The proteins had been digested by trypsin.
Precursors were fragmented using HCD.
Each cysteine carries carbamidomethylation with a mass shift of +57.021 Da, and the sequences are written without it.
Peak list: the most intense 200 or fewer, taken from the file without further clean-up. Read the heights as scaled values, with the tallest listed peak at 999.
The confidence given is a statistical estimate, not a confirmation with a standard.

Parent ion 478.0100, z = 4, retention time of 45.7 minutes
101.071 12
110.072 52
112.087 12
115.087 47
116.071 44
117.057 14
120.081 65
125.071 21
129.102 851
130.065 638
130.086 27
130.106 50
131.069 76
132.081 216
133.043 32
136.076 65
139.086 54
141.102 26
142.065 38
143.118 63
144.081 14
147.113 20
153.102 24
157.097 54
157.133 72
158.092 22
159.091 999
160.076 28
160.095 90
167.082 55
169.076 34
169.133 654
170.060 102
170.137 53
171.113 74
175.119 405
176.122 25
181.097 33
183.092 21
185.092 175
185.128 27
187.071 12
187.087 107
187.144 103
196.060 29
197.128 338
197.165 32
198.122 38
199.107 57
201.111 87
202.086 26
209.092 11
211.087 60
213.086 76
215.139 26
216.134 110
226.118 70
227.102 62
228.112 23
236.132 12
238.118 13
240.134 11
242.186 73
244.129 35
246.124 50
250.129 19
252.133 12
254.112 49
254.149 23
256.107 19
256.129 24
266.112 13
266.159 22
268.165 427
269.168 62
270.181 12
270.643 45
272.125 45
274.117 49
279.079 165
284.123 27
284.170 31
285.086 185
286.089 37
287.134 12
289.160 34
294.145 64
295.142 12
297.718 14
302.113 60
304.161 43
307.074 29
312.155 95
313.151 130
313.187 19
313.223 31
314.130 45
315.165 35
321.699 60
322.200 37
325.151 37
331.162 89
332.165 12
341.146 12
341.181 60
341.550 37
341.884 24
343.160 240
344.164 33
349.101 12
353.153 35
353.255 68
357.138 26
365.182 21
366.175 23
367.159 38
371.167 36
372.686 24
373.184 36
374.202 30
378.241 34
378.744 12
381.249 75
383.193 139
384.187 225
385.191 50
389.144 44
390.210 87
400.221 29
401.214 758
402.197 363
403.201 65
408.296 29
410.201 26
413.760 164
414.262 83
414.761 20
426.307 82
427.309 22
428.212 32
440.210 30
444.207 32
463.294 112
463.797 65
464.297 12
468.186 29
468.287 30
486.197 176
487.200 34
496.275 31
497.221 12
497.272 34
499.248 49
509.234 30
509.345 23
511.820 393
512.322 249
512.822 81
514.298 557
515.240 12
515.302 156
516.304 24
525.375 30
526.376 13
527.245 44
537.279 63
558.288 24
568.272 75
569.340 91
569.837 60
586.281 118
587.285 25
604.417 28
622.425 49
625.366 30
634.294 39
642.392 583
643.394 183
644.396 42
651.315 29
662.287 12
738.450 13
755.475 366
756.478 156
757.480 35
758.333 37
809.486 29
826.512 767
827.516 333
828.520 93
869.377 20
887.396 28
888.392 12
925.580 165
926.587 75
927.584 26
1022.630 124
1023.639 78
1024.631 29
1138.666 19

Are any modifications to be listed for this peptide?
None.

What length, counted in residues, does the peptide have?
The peptide is 17 residues long.

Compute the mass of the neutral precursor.
Neutral mass = 4 × (m/z − 1.00728) = 1908.011 Da.

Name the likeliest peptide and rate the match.
SKDAPSWDPVALKLPER
Conf.: secure, 99%

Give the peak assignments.
m/z 112.09: immonium R-NH3
m/z 143.12: int. VA-CO
m/z 157.10: int. PS-CO
m/z 157.13: int. AL-CO
m/z 158.09: y1-NH3
m/z 159.09: immonium W
m/z 160.10: immonium W isotope
m/z 167.08: int. PS-H2O
m/z 169.13: int. PV-CO
m/z 170.14: int. PV-CO isotope
m/z 171.11: int. VA
m/z 175.12: y1
m/z 176.12: y1 isotope
m/z 185.09: int. PS
m/z 185.13: int. AL
m/z 187.07: int. DA
m/z 197.13: int. PV
m/z 198.12: b2-H2O
m/z 199.11: b2-NH3
m/z 201.11: y3++
m/z 209.09: int. PE-H2O
m/z 213.09: int. DP
m/z 216.13: b2
m/z 227.10: int. PE
m/z 238.12: int. APS-H2O
m/z 242.19: int. LK
m/z 244.13: int. KD
m/z 246.12: int. SW-CO
m/z 250.13: b5++
m/z 256.11: int. SW-H2O
m/z 256.13: int. APS
m/z 268.17: int. PVA
m/z 269.17: int. PVA isotope
m/z 274.12: int. SW
m/z 284.12: int. DAP
m/z 287.13: y2-NH3
m/z 302.11: int. WD
m/z 304.16: y2
m/z 312.16: int. DPV
m/z 313.15: b3-H2O
m/z 313.19: y5-NH3++
m/z 313.22: int. ALK
m/z 314.13: b3-NH3
m/z 315.17: int. KDA
m/z 321.70: y5++
m/z 322.20: y5++ isotope
m/z 331.16: b3
m/z 332.17: b3 isotope
m/z 341.55: y9+++
m/z 341.88: y9+++ isotope
m/z 374.20: a4
m/z 378.24: y6++
m/z 378.74: y6++ isotope
m/z 381.25: int. PVAL
m/z 383.19: int. DPVA
m/z 384.19: b4-H2O
m/z 385.19: b4-H2O isotope
m/z 389.14: int. SWD
m/z 401.21: y3
m/z 402.20: b4
m/z 403.20: b4 isotope
m/z 413.76: y7++
m/z 414.26: y7++ isotope
m/z 414.76: y7++ 2nd isotope
m/z 426.31: int. ALKL
m/z 427.31: int. ALKL isotope
m/z 463.29: y8++
m/z 463.80: y8++ isotope
m/z 464.30: y8++ 2nd isotope
m/z 486.20: int. PSWD
m/z 487.20: int. PSWD isotope
m/z 497.27: y4-NH3
m/z 499.25: b5
m/z 509.35: int. PVALK
m/z 511.82: y9++
m/z 512.32: y9++ isotope
m/z 512.82: y9++ 2nd isotope
m/z 514.30: y4
m/z 515.30: y4 isotope
m/z 516.30: y4 2nd isotope
m/z 558.29: a6
m/z 568.27: b6-H2O
m/z 586.28: b6
m/z 587.29: b6 isotope
m/z 622.43: int. PVALKL
m/z 625.37: y5-NH3
m/z 642.39: y5
m/z 643.39: y5 isotope
m/z 644.40: y5 2nd isotope
m/z 738.45: y6-NH3
m/z 755.48: y6
m/z 756.48: y6 isotope
m/z 757.48: y6 2nd isotope
m/z 809.49: y7-NH3
m/z 826.51: y7
m/z 827.52: y7 isotope
m/z 828.52: y7 2nd isotope
m/z 869.38: b8-H2O
m/z 925.58: y8
m/z 926.59: y8 isotope
m/z 927.58: y8 2nd isotope
m/z 1022.63: y9
m/z 1023.64: y9 isotope

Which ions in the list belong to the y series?
y1, y2, y3, y4, y5, y6, y7, y8 and y9.

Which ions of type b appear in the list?
b2, b3, b4, b5 and b6.